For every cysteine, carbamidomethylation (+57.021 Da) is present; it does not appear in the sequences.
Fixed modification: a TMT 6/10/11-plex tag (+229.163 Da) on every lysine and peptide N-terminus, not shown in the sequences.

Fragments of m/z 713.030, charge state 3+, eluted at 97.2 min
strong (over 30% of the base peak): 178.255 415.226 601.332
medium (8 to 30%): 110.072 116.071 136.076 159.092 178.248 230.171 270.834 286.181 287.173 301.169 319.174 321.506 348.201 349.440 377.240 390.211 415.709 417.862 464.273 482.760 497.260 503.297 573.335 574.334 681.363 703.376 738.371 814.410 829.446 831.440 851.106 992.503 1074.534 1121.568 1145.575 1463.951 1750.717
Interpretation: FSHLDYAGWQEALASGR (near certain)
Mods: only the fixed ones
Chemical formula: C94[13C]4H142N25[15N]O28
Species: Desulfitobacterium hafniense
Measured neutral mass: 2136.068 Da
Order taken from the database: L4-D5, G8-W9, S15-R17
Fragment annotation: 110.072 is imm H; 136.076 is imm Y; 159.092 is imm W; 230.171 is tag ion; 301.169 is b_3^2; 319.174 is y_3; 377.240 is b_1; 390.211 is y_4; 415.226 is b_5^2; 464.273 is b_2; 503.297 is y_5; 573.335 is a_3; 574.334 is y_6; 601.332 is b_3; 703.376 is y_7; 814.410 is y_8-17; 829.446 is b_5; 831.440 is y_8; 992.503 is b_6; 1074.534 is y_10; 1145.575 is y_11

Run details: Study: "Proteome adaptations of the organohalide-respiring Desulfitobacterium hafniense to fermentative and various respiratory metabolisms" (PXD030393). Organism of origin: Desulfitobacterium hafniense DCB-2. The sample: strain: DCB-2; material: cells; extract: OFF-Gel peptide fraction; fraction: 04. Protease used: trypsin. For these measurements the instrument was Orbitrap Fusion Lumos and fragmentation was done by HCD.